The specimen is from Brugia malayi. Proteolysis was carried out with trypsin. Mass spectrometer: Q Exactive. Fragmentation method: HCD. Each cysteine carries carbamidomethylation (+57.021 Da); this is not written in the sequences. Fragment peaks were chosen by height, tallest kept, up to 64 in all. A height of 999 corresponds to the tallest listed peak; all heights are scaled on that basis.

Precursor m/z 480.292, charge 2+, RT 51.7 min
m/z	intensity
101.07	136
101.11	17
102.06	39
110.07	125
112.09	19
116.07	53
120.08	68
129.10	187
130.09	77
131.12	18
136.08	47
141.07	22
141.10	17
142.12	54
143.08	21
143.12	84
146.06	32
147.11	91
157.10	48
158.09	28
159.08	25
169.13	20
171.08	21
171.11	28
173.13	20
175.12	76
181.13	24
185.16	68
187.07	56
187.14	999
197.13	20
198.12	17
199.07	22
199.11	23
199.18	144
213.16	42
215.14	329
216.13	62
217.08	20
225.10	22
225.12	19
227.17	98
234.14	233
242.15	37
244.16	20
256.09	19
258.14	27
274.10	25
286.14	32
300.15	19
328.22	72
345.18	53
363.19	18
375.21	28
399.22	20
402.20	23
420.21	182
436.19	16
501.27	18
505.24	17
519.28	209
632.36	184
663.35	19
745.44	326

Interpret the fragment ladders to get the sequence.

The precursor has m/z 480.292 and charge 2+, which gives a neutral mass of 958.569 Da.

Beginning at water plus a proton (19.018), read the y ions from the C-terminus:
y1 147.11: +128.09 = K
y2 234.14: +87.03 = S
y3 363.19: +129.05 = E
y4 420.21: +57.02 = G
y5 519.28: +99.07 = V
y6 632.36: +113.08 = L/I
y7 745.44: +113.08 = L/I
From the last y ion to the intact peptide (MH+): 214.14 = a gap that could be L/I + T

Beginning at a proton (1.007), read the b ions from the N-terminus:
b2 215.14: +214.13 = a gap that could be L/I + T
b3 328.22: +113.08 = L/I

These singly charged ions give only part of the sequence: {214.13}LLVGESK. I and L are not distinguished.

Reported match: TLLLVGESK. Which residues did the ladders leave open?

The gap of 214.13 is TL, calculated 214.132.
Calculated mass 958.570 Da; observed 958.569 Da.

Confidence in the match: confident, 99%
Labelled peaks:
147.11  y1
234.14  y2
363.19  y3
420.21  y4
519.28  y5
632.36  y6
745.44  y7
215.14  b2
328.22  b3
129.10  y1-H2O
130.09  y1-NH3
216.13  y2-H2O
345.18  y3-H2O
402.20  y4-H2O
501.27  y5-H2O
197.13  b2-H2O
187.14  a2
157.10  internal VG
159.08  internal GE-CO
185.16  internal LV-CO
187.07  internal GE
199.07  internal ES-H2O
199.18  internal LL-CO
213.16  internal LV
217.08  internal ES
227.17  internal LL
256.09  internal GES-H2O
274.10  internal GES
286.14  internal VGE
399.22  internal LVGE
101.11  imm. K
102.06  imm. E